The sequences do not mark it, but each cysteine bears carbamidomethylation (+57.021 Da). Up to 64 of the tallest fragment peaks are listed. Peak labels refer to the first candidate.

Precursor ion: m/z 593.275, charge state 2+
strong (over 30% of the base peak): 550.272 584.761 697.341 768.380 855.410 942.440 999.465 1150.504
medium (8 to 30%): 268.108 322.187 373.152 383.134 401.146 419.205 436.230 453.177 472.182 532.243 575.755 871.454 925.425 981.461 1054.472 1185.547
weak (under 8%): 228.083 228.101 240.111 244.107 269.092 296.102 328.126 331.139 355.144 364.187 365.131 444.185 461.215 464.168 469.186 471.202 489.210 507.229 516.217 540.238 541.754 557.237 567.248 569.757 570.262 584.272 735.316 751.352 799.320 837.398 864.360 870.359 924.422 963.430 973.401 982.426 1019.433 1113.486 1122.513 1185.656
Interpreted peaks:
b2+	244.11
y2+	322.19
b3+	331.14
y3-NH3+	419.21
y3+	436.23
a5+	461.22
b5-H2O+	471.20
b5+	489.21
y4+	550.27
parent-H2O++	584.27
parent-NH3++	584.76
y5+	697.34
y6-NH3+	751.35
y6+	768.38
y7-H2O+	837.40
y7+	855.41
b8+	864.36
y8+	942.44
y9-H2O+	981.46
y9+	999.47
parent+	1185.55
Putative peptide: WGSSAFNNFR (prob. 99%)
Monoisotopic mass: 1184.5363 Da
Matched intensity: 64%
Cleavages seen: 8 of 9
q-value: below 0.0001
Species: Caulobacter vibrioides
Neutral mass: 1184.535 Da
Residues whose order the peaks leave open: F9-R10

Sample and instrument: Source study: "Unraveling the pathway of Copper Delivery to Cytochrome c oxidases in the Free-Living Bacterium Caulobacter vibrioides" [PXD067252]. Derived from Caulobacter vibrioides NA1000. Conditions of this sample: strain: NA1000; material: whole cells. The digest was prepared with trypsin. Analysis was carried out on timsTOF Pro.